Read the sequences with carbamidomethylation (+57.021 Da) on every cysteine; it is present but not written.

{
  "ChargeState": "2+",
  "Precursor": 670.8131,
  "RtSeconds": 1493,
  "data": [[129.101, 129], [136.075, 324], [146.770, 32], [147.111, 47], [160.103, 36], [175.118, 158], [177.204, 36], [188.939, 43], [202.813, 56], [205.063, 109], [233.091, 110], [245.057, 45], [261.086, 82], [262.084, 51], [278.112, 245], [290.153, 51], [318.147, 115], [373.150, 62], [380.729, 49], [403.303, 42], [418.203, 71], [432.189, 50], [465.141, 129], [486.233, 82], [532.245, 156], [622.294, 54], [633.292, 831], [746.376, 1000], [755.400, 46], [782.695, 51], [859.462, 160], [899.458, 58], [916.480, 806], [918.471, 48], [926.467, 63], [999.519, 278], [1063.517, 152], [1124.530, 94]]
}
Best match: YNM[Oxidation]GLITNNER
Confidence: 0.99
Elemental formula: C55H89N17O20S
Mass error: -5.5 ppm
Explained intensity: 80%
Termini: one end was not made by the enzyme
Explained peaks: 136.08 immonium Y | 175.12 y1+ | 205.06 internal M[Oxidation]G | 261.09 b2-NH3+ | 262.08 internal NM[Oxidation] | 278.11 b2+ | 318.15 internal M[Oxidation]GL | 418.20 y3+ | 432.19 internal NM[Oxidation]GL | 465.14 b4-NH3+ | 532.25 y4+ | 633.29 y5+ | 746.38 y6+ | 859.46 y7+ | 899.46 y8-NH3+ | 916.48 y8+ | 999.52 y9-CH4SO+ | 1063.52 y9+

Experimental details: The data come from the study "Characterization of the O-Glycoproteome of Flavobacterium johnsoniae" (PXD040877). Organism of origin: Flavobacterium johnsoniae UW101. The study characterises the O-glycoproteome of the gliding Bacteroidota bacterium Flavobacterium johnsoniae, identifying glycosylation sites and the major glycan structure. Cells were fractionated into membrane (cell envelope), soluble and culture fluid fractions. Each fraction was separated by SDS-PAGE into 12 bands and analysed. The sample: strain: UW101; material: soluble fraction; extract: SDS-PAGE gel bands, trypsin digest. The protease used was trypsin. Acquisition instrument: Orbitrap Fusion Lumos.